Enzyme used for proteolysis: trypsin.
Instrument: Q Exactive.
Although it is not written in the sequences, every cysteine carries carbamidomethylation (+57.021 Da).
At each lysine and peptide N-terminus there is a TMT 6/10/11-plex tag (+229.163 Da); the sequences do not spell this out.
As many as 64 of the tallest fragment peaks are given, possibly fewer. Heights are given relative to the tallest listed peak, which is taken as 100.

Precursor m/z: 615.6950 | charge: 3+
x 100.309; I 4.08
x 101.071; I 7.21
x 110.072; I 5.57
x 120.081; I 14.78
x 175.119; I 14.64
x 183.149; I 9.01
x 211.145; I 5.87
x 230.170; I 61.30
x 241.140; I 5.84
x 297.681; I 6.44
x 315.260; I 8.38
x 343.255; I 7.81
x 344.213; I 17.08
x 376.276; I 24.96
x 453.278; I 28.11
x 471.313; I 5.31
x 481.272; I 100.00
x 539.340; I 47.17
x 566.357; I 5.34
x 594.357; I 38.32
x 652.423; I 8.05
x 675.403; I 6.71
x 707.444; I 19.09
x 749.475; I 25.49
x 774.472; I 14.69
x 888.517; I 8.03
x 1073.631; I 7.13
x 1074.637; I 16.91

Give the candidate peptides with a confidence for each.
#1 NHLIQFNPLYK | very strong

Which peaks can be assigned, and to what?
immonium Q	101.071
immonium H	110.072
immonium F	120.081
int. PL-28	183.149
int. PL	211.145
intact tag	230.170
b2^2	241.140
b3^2	297.681
b1	344.213
y1	376.276
a2	453.278
b2	481.272
y2	539.340
a3	566.357
b3	594.357
y3	652.423
b4	707.444
y4	749.475

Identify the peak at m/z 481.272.
m/z: 481.272 | Ion: b2 | Description: the first 2 residues (NH), charge 1+

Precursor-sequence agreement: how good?
Taking 615.6978 as the calculated m/z, the error equals -4.5 ppm.